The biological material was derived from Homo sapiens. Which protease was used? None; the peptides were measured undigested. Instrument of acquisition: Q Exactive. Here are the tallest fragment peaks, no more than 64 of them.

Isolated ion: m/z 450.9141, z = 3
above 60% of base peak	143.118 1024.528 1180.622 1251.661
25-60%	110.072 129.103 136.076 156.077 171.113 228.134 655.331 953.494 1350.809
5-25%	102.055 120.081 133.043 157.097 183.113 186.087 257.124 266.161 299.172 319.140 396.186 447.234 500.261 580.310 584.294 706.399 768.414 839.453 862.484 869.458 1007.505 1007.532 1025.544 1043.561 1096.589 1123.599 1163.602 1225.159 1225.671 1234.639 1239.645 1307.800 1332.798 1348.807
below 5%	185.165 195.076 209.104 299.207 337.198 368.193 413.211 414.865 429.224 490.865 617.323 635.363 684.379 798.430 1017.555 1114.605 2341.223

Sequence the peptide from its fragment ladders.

Precursor: m/z 450.9141; charge: 3+; neutral mass: 1349.720 Da.

With water plus a proton (19.018) as the starting point, the y ladder from the C-terminus reads:
y1 156.077: +137.059 = H
y2 319.140: +163.063 = Y
y3 447.234: +128.094 = K
y4 584.294: +137.060 = H
y5 655.331: +71.037 = A
y6 768.414: +113.083 = L/I
y7 839.453: +71.039 = A
y8 953.494: +114.041 = N
y9 1024.528: +71.034 = A
y10 1123.599: +99.071 = V
y11 1180.622: +57.023 = G
y12 1251.661: +71.039 = A
Mass difference, last y ion to MH+: 99.07 = V

b series from the N-terminal end, starting value H+ (1.007):
b2 171.113: +170.106 = a gap (could be A + V, or G + L/I, in either order)
b3 228.134: +57.021 = G

The matched sequence, VAGVANALAHKYH, has a theoretical mass of 1349.720 Da. The steps do not tell L from I, so the letters chosen there are not shown by the ladders.

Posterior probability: 99%
Fragment annotation: 110.072 [immonium H], 129.103 [int. GV-CO], 136.076 [immonium Y], 143.118 [a2], 156.077 [y1], 157.097 [int. GV], 171.113 [b2], 186.087 [int. AN], 209.104 [int. AH], 228.134 [b3], 257.124 [int. ANA], 266.161 [int. HK], 299.172 [int. NAL], 319.140 [y2], 337.198 [int. AHK], 429.224 [y3-H2O], 447.234 [y3], 500.261 [int. AHKY], 584.294 [y4], 655.331 [y5], 768.414 [y6], 839.453 [y7], 953.494 [y8], 1007.505 [y9-NH3], 1024.528 [y9], 1123.599 [y10], 1163.602 [y11-NH3], 1180.622 [y11], 1234.639 [y12-NH3], 1251.661 [y12]